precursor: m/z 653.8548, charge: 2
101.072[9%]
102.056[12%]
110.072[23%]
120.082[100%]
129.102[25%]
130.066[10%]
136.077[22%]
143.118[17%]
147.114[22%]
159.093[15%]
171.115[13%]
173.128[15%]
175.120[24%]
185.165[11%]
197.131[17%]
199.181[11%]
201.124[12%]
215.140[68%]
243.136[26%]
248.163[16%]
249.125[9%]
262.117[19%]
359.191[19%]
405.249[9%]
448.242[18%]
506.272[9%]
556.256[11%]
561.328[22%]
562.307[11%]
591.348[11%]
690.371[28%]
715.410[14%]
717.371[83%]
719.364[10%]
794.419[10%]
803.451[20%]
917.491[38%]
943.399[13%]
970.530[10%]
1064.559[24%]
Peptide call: EIFNLELAETK (near certain, 99%)
PTMs: none
Calculated monoisotopic mass: 1305.6816 Da
Share of listed intensity explained: 51%
Backbone bonds with an ion: 8 of 10
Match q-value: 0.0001
Source protein: Unconventional myosin-VIIb (MYO7B, Q6PIF6)
Location: 591-601
Taxon: Homo sapiens
Order not shown by the fragments: E1-I2, A8-E9
Fragment ions: 120.082 Imm-F, 215.140 a2, 917.491 y8, 690.371 y6, 243.136 b2, 129.102 y1-H2O, 1064.559 y9, 147.114 y1, 561.328 y5, 803.451 y7, 359.191 y3-H2O, 448.242 y4, 248.163 y2, 102.056 a1

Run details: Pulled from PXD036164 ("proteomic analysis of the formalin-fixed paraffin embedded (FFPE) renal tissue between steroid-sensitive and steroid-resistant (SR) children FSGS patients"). Sample organism: Homo sapiens. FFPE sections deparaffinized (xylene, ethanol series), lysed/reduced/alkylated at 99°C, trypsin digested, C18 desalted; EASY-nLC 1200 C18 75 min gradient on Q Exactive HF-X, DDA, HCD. Digestion protease: trypsin. MS2 fragmentation method: HCD.